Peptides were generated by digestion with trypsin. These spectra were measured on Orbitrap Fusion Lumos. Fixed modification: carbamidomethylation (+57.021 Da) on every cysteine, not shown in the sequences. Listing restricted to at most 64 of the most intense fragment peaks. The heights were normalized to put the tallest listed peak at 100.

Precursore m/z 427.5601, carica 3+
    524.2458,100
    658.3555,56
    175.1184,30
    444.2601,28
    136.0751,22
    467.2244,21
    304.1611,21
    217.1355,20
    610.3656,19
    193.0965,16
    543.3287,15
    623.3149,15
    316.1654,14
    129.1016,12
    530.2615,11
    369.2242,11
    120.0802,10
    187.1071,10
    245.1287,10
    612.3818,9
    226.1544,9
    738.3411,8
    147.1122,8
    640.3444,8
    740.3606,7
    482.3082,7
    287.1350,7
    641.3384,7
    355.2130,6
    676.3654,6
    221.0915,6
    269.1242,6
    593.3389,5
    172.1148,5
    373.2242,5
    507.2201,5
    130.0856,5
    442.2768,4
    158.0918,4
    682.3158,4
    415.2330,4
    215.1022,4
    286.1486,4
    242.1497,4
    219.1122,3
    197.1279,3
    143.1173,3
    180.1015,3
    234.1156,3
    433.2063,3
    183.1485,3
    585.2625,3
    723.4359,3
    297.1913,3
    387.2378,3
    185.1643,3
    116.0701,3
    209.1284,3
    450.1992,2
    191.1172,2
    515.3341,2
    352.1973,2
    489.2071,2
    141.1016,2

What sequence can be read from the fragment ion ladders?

The precursor appears at m/z 427.5601 with charge 3+; its neutral mass is 1279.658 Da.

y-ion ladder, read starting at the C-terminus, from H2O plus a proton (19.018):
y1 175.1184: +156.1006 = R
y2 304.1611: +129.0427 = E
y3 467.2244: +163.0633 = Y
y4 524.2458: +57.0214 = G
y5 623.3149: +99.0691 = V
y6 738.3411: +115.0262 = D
Difference between MH+ and the last y ion: 542.32 = an unassigned stretch

b ladder from the N-terminus, baseline proton = 1.007:
b2 226.1544: +225.1471 = possibly K + P
b3 373.2242: +147.0698 = F
b4 444.2601: +71.0359 = A
b5 543.3287: +99.0686 = V
b6 658.3555: +115.0268 = D

Combined: <gap 225.1471>FAVDVGYER. These steps give only the mass of each gap.

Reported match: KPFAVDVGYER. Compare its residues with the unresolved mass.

- KP: calculated 225.148, observed 225.1471
The peptide's calculated mass is 1279.656 Da.

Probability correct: 0.99
Ion assignments: 524.2458: y4, 658.3555: b6, 175.1184: y1, 444.2601: b4, 136.0751: imm(Y), 467.2244: y3, 304.1611: y2, 217.1355: internal PF-CO, 193.0965: internal GY-CO, 543.3287: b5, 623.3149: y5, 316.1654: internal PFA, 530.2615: internal PFAVD, 120.0802: imm(F), 187.1071: internal VD-CO, 245.1287: internal PF, 226.1544: b2, 738.3411: y6, 640.3444: b6-H2O, 287.1350: y2-NH3, 355.2130: b3-H2O, 221.0915: internal GY, 373.2242: b3, 507.2201: y4-NH3, 158.0918: y1-NH3, 415.2330: internal PFAV, 215.1022: internal VD, 286.1486: y2-H2O, 219.1122: internal FA, 234.1156: y3^2, 433.2063: internal FAVD, 209.1284: b2-NH3, 450.1992: y3-NH3, 191.1172: internal FA-CO, 515.3341: a5